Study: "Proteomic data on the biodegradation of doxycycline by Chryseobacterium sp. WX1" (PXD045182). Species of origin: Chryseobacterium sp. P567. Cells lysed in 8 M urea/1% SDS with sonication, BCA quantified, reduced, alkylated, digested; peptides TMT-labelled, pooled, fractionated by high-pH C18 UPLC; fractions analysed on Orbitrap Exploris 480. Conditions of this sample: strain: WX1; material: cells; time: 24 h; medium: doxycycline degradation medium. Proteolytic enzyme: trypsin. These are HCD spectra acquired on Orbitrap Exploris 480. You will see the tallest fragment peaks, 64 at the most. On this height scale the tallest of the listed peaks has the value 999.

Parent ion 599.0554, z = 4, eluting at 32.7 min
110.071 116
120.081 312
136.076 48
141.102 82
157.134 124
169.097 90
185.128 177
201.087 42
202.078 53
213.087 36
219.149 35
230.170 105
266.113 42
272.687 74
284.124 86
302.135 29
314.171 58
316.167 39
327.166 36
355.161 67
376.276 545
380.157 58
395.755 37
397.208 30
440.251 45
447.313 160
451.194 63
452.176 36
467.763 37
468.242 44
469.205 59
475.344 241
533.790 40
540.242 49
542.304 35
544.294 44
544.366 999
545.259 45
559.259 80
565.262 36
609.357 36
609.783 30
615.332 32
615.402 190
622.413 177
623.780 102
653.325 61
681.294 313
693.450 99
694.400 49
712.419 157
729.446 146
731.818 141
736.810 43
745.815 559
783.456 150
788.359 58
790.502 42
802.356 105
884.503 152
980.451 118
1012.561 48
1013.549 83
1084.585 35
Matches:
- [TMT6plex]-AQDAYSDHEN[Deamidated]EIPAFVK[TMT6plex] (98%)
Elemental formula: C101[13C]8H163N23[15N]2O35
Intensity explained: 46%
Residues whose order the peaks leave open: A1-D3, Y5-D7
Interpreted peaks: immonium H = 110.07; immonium F = 120.08; immonium Y = 136.08; int PA-CO = 141.10; int PA = 169.10; whole tag = 230.17; int PAF = 316.17; y1+ = 376.28; y5++ = 395.76; y2+ = 475.34; b3+ = 544.29; b8++ = 559.26; b4+ = 615.33; y3+ = 622.41; b9++ = 623.78; b10++ = 681.29; y4+ = 693.45; b11-H2O++ = 736.81; b11++ = 745.82; y5+ = 790.50; b12++ = 802.36; b7+ = 980.45